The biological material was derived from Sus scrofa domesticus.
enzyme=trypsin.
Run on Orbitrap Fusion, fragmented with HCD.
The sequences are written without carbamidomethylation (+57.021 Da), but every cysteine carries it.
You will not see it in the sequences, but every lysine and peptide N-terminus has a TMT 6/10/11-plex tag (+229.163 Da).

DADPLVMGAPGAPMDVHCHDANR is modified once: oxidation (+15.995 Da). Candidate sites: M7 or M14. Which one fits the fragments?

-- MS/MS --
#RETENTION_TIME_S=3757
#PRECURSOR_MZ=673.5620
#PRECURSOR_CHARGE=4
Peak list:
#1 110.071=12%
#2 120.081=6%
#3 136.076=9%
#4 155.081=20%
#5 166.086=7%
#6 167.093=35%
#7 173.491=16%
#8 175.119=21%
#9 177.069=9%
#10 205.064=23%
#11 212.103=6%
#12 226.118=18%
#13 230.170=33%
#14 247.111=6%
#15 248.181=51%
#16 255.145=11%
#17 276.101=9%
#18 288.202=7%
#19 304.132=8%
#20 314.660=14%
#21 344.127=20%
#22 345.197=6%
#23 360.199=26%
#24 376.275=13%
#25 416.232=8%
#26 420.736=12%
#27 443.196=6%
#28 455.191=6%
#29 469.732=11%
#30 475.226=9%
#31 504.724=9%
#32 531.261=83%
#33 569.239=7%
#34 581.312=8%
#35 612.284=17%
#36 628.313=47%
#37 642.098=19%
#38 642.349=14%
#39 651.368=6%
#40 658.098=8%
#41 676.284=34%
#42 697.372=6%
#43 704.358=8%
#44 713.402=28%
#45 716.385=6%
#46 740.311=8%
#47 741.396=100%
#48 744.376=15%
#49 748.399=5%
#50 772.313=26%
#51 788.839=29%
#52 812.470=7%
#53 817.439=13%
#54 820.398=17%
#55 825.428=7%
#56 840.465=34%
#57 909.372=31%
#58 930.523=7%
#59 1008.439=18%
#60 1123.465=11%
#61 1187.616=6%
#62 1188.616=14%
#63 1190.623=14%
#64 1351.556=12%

y11^2 at 676.284, y14^2 at 788.839 and y11 at 1351.556 can be matched with the modification on M7, but not with it on M14. Assigned site M7: DADPLVM(ox)GAPGAPMDVHCHDANR.

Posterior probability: 99%
Peak assignments: 110.071 = Imm-H; 155.081 = int PG; 175.119 = y1; 177.069 = int M(ox)G-CO; 205.064 = int M(ox)G; 226.118 = int GAP; 230.170 = tag ion; 247.111 = int VM(ox); 276.101 = int M(ox)GA; 304.132 = int VM(ox)G; 344.127 = int PMD; 345.197 = b1; 360.199 = y3; 416.232 = b2; 443.196 = int PMDV; 455.191 = y7^2; 475.226 = y4; 504.724 = y8^2; 531.261 = b3; 569.239 = int PGAPMD; 612.284 = y5; 628.313 = b4; 676.284 = y11^2; 713.402 = a5; 740.311 = y13^2; 741.396 = b5; 772.313 = y6; 788.839 = y14^2; 812.470 = a6; 840.465 = b6; 909.372 = y7; 1008.439 = y8; 1123.465 = y9; 1351.556 = y11